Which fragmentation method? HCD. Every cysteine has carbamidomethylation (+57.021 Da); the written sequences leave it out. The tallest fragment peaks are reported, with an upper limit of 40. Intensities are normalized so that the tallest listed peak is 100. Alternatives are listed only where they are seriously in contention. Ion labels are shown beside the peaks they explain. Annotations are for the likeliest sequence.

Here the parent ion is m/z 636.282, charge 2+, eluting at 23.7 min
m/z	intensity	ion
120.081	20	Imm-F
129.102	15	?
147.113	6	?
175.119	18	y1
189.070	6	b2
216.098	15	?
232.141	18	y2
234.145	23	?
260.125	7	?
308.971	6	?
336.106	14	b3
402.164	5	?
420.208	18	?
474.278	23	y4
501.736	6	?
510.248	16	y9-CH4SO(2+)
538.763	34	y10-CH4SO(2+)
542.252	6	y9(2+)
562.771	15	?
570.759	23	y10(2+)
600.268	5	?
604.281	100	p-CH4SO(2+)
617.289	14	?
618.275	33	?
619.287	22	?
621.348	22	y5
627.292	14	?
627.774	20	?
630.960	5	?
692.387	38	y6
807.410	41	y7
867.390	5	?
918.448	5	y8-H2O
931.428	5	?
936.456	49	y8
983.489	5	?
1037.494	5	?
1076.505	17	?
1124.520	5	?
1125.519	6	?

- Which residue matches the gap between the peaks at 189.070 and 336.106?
  The observed gap, 147.036, agrees with the residue mass of methionine (M) with oxidation, 147.035.

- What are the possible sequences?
  #1 MGM(ox)EDAFNKGR, confident

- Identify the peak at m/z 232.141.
  The peak at m/z 232.141 belongs to y2, i.e. the last 2 residues (GR), charge 1+.

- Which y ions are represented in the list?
  y1, y2, y4, y5, y6, y7, y8, y9 and y10.

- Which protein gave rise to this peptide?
  Plasminogen activator inhibitor 2 (SERPINB2, P05120), residues 327 to 337.